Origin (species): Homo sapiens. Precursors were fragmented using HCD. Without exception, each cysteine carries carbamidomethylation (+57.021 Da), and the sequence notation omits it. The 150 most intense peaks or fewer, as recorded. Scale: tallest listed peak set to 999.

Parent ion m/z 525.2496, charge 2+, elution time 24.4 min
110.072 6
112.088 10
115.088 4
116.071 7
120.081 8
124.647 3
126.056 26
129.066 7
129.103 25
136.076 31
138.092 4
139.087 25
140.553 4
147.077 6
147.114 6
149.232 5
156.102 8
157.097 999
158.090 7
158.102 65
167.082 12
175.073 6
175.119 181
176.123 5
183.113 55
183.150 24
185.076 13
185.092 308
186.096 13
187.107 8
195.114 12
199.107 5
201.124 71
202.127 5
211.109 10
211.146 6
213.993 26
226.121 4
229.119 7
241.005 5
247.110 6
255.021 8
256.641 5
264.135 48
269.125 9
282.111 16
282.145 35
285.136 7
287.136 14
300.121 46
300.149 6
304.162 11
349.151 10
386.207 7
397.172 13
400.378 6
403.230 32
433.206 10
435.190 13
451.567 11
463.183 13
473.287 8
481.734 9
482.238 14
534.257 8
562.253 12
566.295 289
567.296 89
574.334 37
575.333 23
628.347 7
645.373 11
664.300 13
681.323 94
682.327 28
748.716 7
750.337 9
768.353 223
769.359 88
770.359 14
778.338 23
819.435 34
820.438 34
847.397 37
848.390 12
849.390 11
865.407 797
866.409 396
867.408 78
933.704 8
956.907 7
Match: SPPSDYVER
Estimated confidence: 99%
Could also be: -
Formula: C45H68N12O17
Theoretical neutral mass: 1048.4825 Da
Error: +2.0 ppm
Intensity explained: 87%
Species: Homo sapiens
Neutral mass: 1048.485 Da
Residues the ladder does not order: none
Ions assigned:
  112.088 imm(R-NH3)
  136.076 imm(Y)
  157.097 a2+
  158.102 a2+ iso1
  167.082 b2-H2O+
  175.119 y1+
  176.123 y1+ iso1
  185.092 b2+
  186.096 b2+ iso1
  195.114 internal PP
  201.124 internal VE-CO
  202.127 internal VE-CO iso1
  211.109 internal VE-H2O
  229.119 internal VE
  264.135 b3-H2O+
  282.111 internal PSD-H2O
  282.145 b3+
  287.136 y2-NH3+
  300.121 internal PSD
  304.162 y2+
  386.207 y3-NH3+
  397.172 internal PPSD
  403.230 y3+
  433.206 y7++
  463.183 internal PSDY
  481.734 y8++
  562.253 internal PSDYV
  566.295 y4+
  567.296 y4+ iso1
  664.300 y5-NH3+
  681.323 y5+
  682.327 y5+ iso1
  750.337 y6-H2O+
  768.353 y6+
  769.359 y6+ iso1
  770.359 y6+ iso2
  847.397 y7-H2O+
  865.407 y7+
  866.409 y7+ iso1
  867.408 y7+ iso2